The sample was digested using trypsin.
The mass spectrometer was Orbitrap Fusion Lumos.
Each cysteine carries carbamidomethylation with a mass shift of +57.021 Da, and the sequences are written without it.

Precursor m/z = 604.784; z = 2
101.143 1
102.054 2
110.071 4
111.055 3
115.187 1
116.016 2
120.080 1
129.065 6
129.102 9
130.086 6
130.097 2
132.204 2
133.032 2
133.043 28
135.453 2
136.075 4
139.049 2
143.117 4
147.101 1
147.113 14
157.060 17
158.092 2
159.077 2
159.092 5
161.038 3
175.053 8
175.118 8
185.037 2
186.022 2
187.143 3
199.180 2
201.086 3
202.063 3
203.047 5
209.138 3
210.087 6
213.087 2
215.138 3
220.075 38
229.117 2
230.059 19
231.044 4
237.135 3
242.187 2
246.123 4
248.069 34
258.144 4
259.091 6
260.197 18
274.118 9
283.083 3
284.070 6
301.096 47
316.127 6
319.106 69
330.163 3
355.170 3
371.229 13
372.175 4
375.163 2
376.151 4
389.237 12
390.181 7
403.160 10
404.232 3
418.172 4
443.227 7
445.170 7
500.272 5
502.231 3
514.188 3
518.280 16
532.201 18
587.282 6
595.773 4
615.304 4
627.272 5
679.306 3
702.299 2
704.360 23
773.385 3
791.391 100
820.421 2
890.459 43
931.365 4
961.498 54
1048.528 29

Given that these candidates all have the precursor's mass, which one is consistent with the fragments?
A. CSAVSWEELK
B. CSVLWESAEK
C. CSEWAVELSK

Answer: A
Ion types: b and y; matched: 12 for A, 4 for B and 4 for C.

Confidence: 99%
Peaks accounted for: 102.054 -> imm E, 129.102 -> y1-H2O, 130.086 -> y1-NH3, 133.043 -> a1, 147.113 -> y1, 159.077 -> int. SA, 159.092 -> imm W, 220.075 -> a2, 230.059 -> b2-H2O, 242.187 -> y2-H2O, 246.123 -> int. SW-CO, 248.069 -> b2, 258.144 -> int. SAV, 259.091 -> int. EE, 260.197 -> y2, 274.118 -> int. SW, 301.096 -> b3-H2O, 316.127 -> int. WE, 319.106 -> b3, 371.229 -> y3-H2O, 372.175 -> int. EEL, 389.237 -> y3, 390.181 -> a4, 403.160 -> int. SWE, 418.172 -> b4, 445.170 -> int. WEE, 500.272 -> y4-H2O, 502.231 -> int. VSWE, 518.280 -> y4, 532.201 -> int. SWEE, 595.773 -> p-H2O++, 704.360 -> y5, 773.385 -> y6-H2O, 791.391 -> y6, 890.459 -> y7, 931.365 -> b8-H2O, 961.498 -> y8, 1048.528 -> y9